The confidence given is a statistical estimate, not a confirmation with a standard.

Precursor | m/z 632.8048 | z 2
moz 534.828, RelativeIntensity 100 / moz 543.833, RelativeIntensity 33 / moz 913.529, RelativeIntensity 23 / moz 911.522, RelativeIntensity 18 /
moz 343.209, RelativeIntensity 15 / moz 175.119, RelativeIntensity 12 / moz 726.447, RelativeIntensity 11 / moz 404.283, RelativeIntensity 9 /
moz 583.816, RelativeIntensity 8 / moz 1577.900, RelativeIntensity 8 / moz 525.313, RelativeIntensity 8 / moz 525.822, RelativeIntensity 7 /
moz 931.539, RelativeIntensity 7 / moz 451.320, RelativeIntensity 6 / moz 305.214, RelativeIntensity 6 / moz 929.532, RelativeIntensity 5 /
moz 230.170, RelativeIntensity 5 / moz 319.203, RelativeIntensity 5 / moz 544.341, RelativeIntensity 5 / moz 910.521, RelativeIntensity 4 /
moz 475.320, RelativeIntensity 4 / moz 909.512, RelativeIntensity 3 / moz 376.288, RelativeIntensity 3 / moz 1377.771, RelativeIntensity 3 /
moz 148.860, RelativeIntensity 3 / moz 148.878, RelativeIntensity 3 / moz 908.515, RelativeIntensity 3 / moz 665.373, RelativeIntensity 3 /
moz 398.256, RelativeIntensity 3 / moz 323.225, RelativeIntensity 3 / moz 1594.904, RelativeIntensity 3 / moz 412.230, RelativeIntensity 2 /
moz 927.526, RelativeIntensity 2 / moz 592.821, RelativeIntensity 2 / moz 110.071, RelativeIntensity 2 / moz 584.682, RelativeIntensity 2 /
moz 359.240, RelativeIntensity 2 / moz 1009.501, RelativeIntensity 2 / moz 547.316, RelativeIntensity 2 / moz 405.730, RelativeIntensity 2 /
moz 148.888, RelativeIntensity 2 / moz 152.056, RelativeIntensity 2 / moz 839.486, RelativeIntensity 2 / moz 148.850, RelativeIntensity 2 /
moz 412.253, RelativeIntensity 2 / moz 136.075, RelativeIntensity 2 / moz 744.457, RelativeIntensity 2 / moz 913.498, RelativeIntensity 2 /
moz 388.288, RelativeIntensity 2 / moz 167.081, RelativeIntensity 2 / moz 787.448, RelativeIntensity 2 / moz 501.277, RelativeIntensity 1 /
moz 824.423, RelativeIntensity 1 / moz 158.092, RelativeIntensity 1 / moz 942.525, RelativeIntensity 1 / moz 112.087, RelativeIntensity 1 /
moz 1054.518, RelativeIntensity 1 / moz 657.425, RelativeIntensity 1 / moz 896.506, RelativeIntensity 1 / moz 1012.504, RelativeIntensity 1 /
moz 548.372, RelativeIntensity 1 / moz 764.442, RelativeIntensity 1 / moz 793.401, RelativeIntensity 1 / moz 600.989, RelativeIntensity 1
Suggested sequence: [TMTpro]-VAS[Phospho]LS[Phospho]PAR - 99%
Mods: a TMTpro tag on the N-terminus, phosphorylation on S3 and phosphorylation on S5; Matched intensity: 20%; Cleavages seen: 4 of 7; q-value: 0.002; Protein: Synaptopodin (Synpo, Q8CC35); Position in protein: 761-768; Measured neutral mass: 1263.595 Da; Residues whose order the peaks leave open: S3-S5, P6-A7
Peak annotations:
343.209	y3
175.119	y1
404.283	b1
583.816	parent-H3PO4²⁺
525.313	y5-H3PO4
305.214	tag ion
544.341	b3-H3PO4
475.320	b2
376.288	a1
412.230	y4-H3PO4
824.423	b5-H3PO4
158.092	y1-NH3
112.087	Imm-R-NH3
657.425	b4-H3PO4

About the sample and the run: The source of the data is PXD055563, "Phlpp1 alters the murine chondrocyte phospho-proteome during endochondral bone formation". The analysed material came from Mus musculus. Digestion of the proteins employed trypsin. Data were collected on Orbitrap Fusion Lumos.